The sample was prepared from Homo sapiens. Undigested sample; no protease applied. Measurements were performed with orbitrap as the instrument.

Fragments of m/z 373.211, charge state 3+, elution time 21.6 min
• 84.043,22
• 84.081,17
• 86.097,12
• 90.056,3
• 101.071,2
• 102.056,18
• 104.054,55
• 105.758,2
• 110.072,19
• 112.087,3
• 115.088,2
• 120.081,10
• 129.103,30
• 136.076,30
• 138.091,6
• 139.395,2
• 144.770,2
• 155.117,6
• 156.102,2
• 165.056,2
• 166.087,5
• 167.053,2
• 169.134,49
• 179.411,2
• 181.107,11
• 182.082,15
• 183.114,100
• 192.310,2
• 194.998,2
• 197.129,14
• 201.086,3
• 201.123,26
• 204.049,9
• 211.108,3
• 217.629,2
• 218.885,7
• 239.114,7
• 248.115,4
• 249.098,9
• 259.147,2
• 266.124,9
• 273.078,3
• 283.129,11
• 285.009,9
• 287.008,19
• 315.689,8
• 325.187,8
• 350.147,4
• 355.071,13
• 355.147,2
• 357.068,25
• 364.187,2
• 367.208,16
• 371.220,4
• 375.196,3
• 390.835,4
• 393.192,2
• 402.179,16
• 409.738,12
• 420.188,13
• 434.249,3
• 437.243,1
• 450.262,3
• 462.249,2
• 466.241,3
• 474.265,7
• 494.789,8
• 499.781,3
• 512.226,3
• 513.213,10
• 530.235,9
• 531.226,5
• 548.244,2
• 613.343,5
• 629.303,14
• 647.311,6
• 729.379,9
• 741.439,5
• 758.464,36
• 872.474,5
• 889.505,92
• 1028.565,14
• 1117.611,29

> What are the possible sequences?
EVMKRVREA
Assignment confidence: 0.99

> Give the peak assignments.
| m/z | ion |
|---|---|
| 90.06 | y1 +A |
| 375.20 | y3 +RE |
| 474.27 | y4 +V |
| 315.69 | y5²⁺ +R |
| 758.46 | y6 +K |
| 889.51 | y7 +M |
| 494.79 | y8²⁺ +V |
| 450.26 | b7²⁺ |
| 1028.57 | b8 +E |
| 201.09 | y2-H2O |
| 613.34 | y5-NH3 |
| 741.44 | y6-NH3 |
| 371.22 | y6-NH3²⁺ |
| 872.47 | y7-NH3 |
| 211.11 | b2-H2O |
| 102.06 | a1 |
| 201.12 | a2 |
| 367.21 | prec-H2O³⁺ |
| 1117.61 | prec |
| 84.04 | imm. E-H2O |
| 84.08 | imm. K-NH3 |
| 104.05 | imm. M |
| 112.09 | imm. R-NH3 |

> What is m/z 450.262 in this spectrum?
The signal at m/z 450.262 corresponds to b7²⁺, namely the first 7 residues (EVMKRVR), charge 2+.

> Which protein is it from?
Splicing regulatory glutamine/lysine-rich protein 1 (SREK1, Q8WXA9), residues 161 to 169.